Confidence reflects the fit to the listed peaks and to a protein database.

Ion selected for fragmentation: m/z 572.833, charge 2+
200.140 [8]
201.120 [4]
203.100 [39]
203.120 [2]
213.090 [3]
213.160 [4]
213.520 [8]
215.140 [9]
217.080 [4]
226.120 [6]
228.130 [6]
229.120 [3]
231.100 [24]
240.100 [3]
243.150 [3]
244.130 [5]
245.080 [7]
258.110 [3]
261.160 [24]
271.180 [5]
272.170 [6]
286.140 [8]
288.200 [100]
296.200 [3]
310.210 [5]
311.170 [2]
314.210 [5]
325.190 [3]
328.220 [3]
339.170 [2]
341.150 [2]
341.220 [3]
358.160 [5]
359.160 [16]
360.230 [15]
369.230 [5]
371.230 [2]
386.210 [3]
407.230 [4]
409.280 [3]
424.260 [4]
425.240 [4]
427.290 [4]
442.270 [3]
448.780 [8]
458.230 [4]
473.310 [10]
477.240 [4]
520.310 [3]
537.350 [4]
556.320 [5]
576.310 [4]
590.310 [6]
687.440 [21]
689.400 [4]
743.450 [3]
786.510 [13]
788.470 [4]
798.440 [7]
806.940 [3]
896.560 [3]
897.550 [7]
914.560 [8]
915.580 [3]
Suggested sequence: TEQVLTLVNK
Confidence: 0.99
Modifications: none
Chemical formula: C50H89N13O17
Calculated mass: 1143.6499 Da
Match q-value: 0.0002
Protein match: Dolichyl-diphosphooligosaccharide--protein glycosyltransferase subunit 1 (Rpn1, P07153)
Residues: 477-486
Observed mass: 1143.651 Da
Cleavage: one end was not made by the enzyme
Residues whose order the peaks leave open: T1-E2, L5-T6, N9-K10
Peak labels:
200.140 [8] [unassigned]
201.120 [4] [unassigned]
203.100 [39] [a2]
203.120 [2] [unassigned]
213.090 [3] [b2-H2O]
213.160 [4] [unassigned]
213.520 [8] [unassigned]
215.140 [9] [unassigned]
217.080 [4] [unassigned]
226.120 [6] [unassigned]
228.130 [6] [unassigned]
229.120 [3] [unassigned]
231.100 [24] [b2]
240.100 [3] [unassigned]
243.150 [3] [y2-H2O]
244.130 [5] [y2-NH3]
245.080 [7] [unassigned]
258.110 [3] [unassigned]
261.160 [24] [y2]
271.180 [5] [unassigned]
272.170 [6] [unassigned]
286.140 [8] [unassigned]
288.200 [100] [unassigned]
296.200 [3] [internal-VLT-H2O]
310.210 [5] [unassigned]
311.170 [2] [unassigned]
314.210 [5] [internal-VLT]
325.190 [3] [unassigned]
328.220 [3] [unassigned]
339.170 [2] [unassigned]
341.150 [2] [b3-H2O]
341.220 [3] [internal-QVL]
358.160 [5] [unassigned]
359.160 [16] [b3]
360.230 [15] [y3]
369.230 [5] [unassigned]
371.230 [2] [unassigned]
386.210 [3] [unassigned]
407.230 [4] [unassigned]
409.280 [3] [unassigned]
424.260 [4] [unassigned]
425.240 [4] [unassigned]
427.290 [4] [unassigned]
442.270 [3] [internal-QVLT]
448.780 [8] [y8-H2O^2+]
458.230 [4] [b4]
473.310 [10] [y4]
477.240 [4] [unassigned]
520.310 [3] [unassigned]
537.350 [4] [unassigned]
556.320 [5] [unassigned]
576.310 [4] [unassigned]
590.310 [6] [unassigned]
687.440 [21] [y6]
689.400 [4] [unassigned]
743.450 [3] [unassigned]
786.510 [13] [y7]
788.470 [4] [unassigned]
798.440 [7] [unassigned]
806.940 [3] [unassigned]
896.560 [3] [y8-H2O]
897.550 [7] [y8-NH3]
914.560 [8] [y8]
915.580 [3] [unassigned]

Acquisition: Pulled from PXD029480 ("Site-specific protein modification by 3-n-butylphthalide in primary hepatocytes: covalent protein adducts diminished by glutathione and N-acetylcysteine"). Derived from Rattus norvegicus. Digestion of the proteins employed trypsin. Which instrument? Q Exactive HF-X.